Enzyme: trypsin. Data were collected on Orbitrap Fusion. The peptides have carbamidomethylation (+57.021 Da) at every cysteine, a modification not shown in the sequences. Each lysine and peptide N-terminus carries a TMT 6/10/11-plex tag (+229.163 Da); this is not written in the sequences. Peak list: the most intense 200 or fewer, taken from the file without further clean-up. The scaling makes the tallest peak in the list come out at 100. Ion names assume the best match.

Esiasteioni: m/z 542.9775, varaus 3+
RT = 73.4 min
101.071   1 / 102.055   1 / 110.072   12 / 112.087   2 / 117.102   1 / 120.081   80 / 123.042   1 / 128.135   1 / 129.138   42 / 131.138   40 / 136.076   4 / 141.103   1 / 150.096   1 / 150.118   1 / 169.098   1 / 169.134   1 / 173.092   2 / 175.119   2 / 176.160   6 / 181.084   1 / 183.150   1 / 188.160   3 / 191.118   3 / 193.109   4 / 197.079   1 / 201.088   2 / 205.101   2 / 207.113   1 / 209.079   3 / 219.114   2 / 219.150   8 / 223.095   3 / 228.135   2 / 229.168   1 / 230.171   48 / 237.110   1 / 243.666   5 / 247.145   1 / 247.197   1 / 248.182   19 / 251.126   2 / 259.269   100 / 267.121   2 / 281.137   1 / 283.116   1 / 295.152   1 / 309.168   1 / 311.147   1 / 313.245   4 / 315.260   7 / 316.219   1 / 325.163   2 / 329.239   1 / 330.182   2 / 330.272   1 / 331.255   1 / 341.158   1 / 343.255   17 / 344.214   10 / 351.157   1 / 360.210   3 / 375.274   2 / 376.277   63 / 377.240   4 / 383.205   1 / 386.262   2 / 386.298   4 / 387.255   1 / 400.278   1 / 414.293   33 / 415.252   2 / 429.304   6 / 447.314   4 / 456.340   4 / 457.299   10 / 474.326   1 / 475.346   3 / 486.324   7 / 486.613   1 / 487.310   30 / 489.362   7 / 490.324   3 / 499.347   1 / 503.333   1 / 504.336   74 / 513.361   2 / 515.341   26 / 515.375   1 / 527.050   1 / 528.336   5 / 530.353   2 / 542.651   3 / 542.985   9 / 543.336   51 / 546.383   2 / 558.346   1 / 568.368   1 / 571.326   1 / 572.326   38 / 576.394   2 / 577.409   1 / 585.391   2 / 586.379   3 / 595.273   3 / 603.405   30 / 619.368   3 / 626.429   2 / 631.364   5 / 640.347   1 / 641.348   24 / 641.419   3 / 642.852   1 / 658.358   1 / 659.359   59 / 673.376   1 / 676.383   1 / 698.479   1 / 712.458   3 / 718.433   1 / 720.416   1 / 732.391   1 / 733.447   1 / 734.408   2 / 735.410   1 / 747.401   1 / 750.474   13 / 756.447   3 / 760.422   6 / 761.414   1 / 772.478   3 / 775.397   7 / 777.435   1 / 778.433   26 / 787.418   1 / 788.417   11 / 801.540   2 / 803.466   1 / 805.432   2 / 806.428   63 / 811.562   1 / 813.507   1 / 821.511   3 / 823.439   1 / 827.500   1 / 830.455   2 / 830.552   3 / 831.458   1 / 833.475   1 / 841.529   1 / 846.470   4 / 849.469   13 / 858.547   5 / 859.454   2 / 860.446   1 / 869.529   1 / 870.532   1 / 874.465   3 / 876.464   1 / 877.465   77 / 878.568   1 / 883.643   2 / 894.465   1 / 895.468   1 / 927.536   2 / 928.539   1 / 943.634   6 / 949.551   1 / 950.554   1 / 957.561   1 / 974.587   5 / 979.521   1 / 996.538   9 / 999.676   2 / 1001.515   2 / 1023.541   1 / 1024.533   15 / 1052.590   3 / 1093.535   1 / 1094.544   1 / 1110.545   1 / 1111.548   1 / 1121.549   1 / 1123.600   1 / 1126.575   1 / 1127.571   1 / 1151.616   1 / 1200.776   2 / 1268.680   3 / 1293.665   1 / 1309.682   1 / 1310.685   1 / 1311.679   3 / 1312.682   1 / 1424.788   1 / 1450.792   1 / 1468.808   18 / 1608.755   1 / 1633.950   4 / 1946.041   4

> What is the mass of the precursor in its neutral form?
The neutral mass is 1625.911 Da, from (m/z − 1.00728) × 3.

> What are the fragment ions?
y1 (376.28), y2 (504.34), y3 (603.41), y4 (750.47), y5 (821.51), b1 (344.21), b2 (457.30), b3 (572.33), b4 (659.36), b5 (806.43), b6 (877.47), b7 (1024.53), b8 (1123.60), y2-18 (486.32), y2-17 (487.31), y3-18 (585.39), y3-17 (586.38), y4-17 (733.45), b4-18 (641.35), b5-18 (788.42), b6-18 (859.45), b6-17 (860.45), a1 (316.22), a2 (429.30), a4 (631.36), a5 (778.43), a6 (849.47), a7 (996.54), p(3+) (542.99), FA-28 internal (191.12), FA internal (219.11), FV-28 internal (219.15), VQ internal (228.14), FV internal (247.15), immonium Q (101.07), immonium F (120.08), tag ion (230.17), tag reporter (128.14), tag reporter (129.14), tag reporter (131.14)

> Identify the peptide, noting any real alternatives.
* NLN[Deamidated]SFAFVQK (prob. 99%)